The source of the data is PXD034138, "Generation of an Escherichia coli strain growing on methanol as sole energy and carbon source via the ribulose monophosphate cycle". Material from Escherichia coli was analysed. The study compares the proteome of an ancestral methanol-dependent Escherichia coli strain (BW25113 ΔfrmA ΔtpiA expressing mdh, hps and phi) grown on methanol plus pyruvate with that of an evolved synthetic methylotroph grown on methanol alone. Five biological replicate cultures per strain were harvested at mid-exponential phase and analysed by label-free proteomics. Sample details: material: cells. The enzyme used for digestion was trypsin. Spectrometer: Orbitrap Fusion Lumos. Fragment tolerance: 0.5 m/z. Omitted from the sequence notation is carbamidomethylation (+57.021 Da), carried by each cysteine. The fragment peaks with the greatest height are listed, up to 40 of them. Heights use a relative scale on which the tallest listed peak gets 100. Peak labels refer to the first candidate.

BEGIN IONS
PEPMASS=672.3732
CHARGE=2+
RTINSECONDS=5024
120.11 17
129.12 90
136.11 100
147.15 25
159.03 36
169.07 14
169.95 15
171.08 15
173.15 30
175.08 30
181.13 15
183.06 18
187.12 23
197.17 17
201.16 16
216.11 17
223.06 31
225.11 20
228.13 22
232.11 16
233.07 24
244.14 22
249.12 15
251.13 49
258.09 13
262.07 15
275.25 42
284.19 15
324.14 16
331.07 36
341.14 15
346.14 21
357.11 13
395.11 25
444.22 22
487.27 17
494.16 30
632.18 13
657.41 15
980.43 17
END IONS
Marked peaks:
mz,ion
147.15,y1 +K
275.25,y2 +K
487.27,y4 +IV
657.41,y6 +AV
980.43,y8 +YC
251.13,b2 +YS
129.12,y1-H2O
233.07,b2-H2O
346.14,b3-H2O
223.06,a2
Assignment: YSLYCAVIVKK (near certain)
PTMs: only the fixed ones
Formula: C63H102N14O16S
Calculated monoisotopic mass: 1342.7319 Da
Intensity explained: 33%
Backbone bonds with an ion: 6 of 10
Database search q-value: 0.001
Protein: 2,3,4,5-tetrahydropyridine-2,6-dicarboxylate N-succinyltransferase (dapD, Q8X8Y7)
Position in protein: 245-255
Taxon: Escherichia coli
Measured neutral mass: 1342.732 Da
Order not fixed by the main ion series: Y1-S2, Y4-C5, A6-V7, I8-V9